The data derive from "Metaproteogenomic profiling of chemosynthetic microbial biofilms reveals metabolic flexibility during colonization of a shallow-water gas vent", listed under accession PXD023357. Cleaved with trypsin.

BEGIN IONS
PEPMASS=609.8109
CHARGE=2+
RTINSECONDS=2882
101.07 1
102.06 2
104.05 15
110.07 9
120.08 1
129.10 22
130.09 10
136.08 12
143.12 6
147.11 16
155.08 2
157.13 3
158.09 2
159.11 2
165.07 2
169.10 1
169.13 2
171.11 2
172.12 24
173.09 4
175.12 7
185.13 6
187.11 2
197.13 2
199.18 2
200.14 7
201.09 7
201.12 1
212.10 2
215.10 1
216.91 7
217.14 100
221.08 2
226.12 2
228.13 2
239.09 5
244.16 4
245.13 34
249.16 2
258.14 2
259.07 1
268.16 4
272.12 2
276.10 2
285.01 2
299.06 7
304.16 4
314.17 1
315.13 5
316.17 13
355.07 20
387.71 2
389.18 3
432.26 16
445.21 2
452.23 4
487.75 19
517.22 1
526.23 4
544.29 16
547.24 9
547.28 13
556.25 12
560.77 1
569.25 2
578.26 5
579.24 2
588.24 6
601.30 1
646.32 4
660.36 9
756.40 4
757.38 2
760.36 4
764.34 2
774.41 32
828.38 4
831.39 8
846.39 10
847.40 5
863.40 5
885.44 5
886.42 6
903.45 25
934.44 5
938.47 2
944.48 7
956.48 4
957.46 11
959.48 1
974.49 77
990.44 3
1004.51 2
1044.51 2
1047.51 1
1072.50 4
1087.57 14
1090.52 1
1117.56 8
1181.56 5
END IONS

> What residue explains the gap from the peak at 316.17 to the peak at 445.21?
Measured gap 129.04 versus residue mass 129.04: a match to glutamate (E).

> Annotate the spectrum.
{"a2": 217.14, "y8": 974.49, "b2": 245.13, "y6": 774.41, "y7": 903.45, "y1-H2O": 129.10, "y8(2+)": 487.75, "y3": 432.26, "y1": 147.11, "y9(2+)": 544.29, "immonium M": 104.05, "y9": 1087.57, "b3": 316.17, "y4": 547.28, "y8-NH3": 957.46, "y1-NH3": 130.09, "y5": 660.36, "int NI-CO": 200.14, "int AE": 201.09, "int LA": 185.13, "y7-NH3": 886.42, "y7-H2O": 885.44, "int AEN": 315.13, "y7(2+)": 452.23, "int AE-CO": 173.09, "y8-H2O": 956.48, "b9": 1072.50, "y6-H2O": 756.40, "int LA-CO": 157.13, "b4": 445.21, "y6-NH3": 757.38, "y2-H2O": 258.14, "y6(2+)": 387.71, "a9": 1044.51, "immonium E": 102.06, "int NI": 228.13, "int LAE": 314.17, "prec-NH3(2+)": 601.30}

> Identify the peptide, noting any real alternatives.
MLAENIDREK [very high]

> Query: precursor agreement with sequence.
Using the theoretical m/z of 609.8110, one obtains an error of -0.1 ppm.

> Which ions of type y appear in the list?
y1, y3, y4, y5, y6, y7, y8 and y9.

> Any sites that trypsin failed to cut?
Missed cleavage count: 1; located after R8.

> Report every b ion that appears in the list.
b2, b3, b4 and b9.